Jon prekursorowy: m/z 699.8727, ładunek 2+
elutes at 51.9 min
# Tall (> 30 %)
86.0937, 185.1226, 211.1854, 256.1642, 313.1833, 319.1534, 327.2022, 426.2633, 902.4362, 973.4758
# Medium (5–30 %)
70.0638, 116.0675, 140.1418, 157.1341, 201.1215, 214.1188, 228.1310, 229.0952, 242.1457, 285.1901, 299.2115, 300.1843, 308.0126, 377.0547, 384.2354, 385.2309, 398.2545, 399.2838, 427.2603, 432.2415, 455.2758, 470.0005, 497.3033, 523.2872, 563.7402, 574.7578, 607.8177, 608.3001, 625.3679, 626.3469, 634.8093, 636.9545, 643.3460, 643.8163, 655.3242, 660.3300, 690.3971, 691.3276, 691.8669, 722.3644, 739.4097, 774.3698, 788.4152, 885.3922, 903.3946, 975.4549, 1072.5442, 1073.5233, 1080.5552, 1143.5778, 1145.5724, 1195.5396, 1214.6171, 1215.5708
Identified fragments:
m/z 70.0638: Imm-P
m/z 86.0937: Imm-L/I
m/z 157.1341: a2
m/z 214.1188: internal-AAA
m/z 256.1642: b3
m/z 313.1833: internal-AAAV
m/z 327.2022: b4
m/z 426.2633: b5
m/z 432.2415: y4
m/z 497.3033: b6
m/z 607.8177: y12(2+)
m/z 625.3679: b7
m/z 634.8093: y13-NH3(2+)
m/z 660.3300: y6
m/z 739.4097: b8
m/z 774.3698: y7
m/z 902.4362: y8
m/z 973.4758: y9
m/z 1072.5442: y10
m/z 1143.5778: y11
m/z 1214.6171: y12
Assignment: IAAAVAQNPMLDGK
Reliability: high
Elemental formula: C60H103N17O19S
Calculated mass: 1397.7337 Da
Bonds covered: 8 of 13
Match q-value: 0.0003
Measured neutral mass: 1397.731 Da
Residues whose order the peaks leave open: I1-A2, P9-M10, L11-K14

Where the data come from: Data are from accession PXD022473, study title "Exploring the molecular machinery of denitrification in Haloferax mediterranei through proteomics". organism=Haloferax mediterranei ATCC 33500. Sample details: strain: R-4 (ATCC 33500); material: membrane fraction (detergent micelles); genotype: wild type; treatment: anaerobic with 50 mM nitrate (denitrifying); time: 6 days anaerobic incubation; medium: 20% salt water with 0.5% yeast extract; extract: Triton X-100 solubilised membrane proteins; method: reversed-phase peptide LC, positive ESI QTOF, Auto MS/MS. For digestion, trypsin was used. Dissociation method: CID.